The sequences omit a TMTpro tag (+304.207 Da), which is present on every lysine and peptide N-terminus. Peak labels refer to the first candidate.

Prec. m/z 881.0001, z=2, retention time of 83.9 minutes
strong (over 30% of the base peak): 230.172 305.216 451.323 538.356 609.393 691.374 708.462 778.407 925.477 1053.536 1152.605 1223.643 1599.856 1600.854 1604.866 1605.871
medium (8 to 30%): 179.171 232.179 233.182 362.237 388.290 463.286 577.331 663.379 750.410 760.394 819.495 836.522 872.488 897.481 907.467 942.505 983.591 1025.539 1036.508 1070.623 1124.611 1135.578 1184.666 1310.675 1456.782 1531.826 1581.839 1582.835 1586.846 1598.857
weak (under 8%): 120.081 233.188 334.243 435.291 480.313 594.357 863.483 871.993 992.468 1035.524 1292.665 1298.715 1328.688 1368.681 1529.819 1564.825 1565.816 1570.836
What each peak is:
- 120.081: imm F
- 305.216: whole tag
- 334.243: a1+
- 362.237: b1+
- 435.291: a2+
- 451.323: y1+
- 463.286: b2+
- 538.356: y2+
- 577.331: b3+
- 609.393: y3+
- 663.379: a4+
- 691.374: b4+
- 708.462: y4+
- 750.410: a5+
- 760.394: b5-H2O+
- 778.407: b5+
- 819.495: y5-NH3+
- 836.522: y5+
- 871.993: p-H2O++
- 872.488: p-NH3++
- 897.481: a6+
- 907.467: b6-H2O+
- 925.477: b6+
- 983.591: y6+
- 1025.539: a7+
- 1035.524: b7-H2O+
- 1036.508: b7-NH3+
- 1053.536: b7+
- 1070.623: y7+
- 1124.611: a8+
- 1135.578: b8-NH3+
- 1152.605: b8+
- 1184.666: y8+
- 1223.643: b9+
- 1292.665: b10-H2O+
- 1298.715: y9+
- 1310.675: b10+
Suggested sequence: GTNNSFQVASK [99%]
Modified residues: only the fixed ones | Precursor error: +8.1 ppm | Bonds covered: 10 of 10 | Neutral mass: 1759.986 Da

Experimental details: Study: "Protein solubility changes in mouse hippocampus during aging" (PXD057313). The specimen is from Mus musculus. Conditions of this sample: run type: fraction series; material: hippocampus; fraction: 1. For digestion, trypsin was used. Setup: Orbitrap Exploris 480, HCD.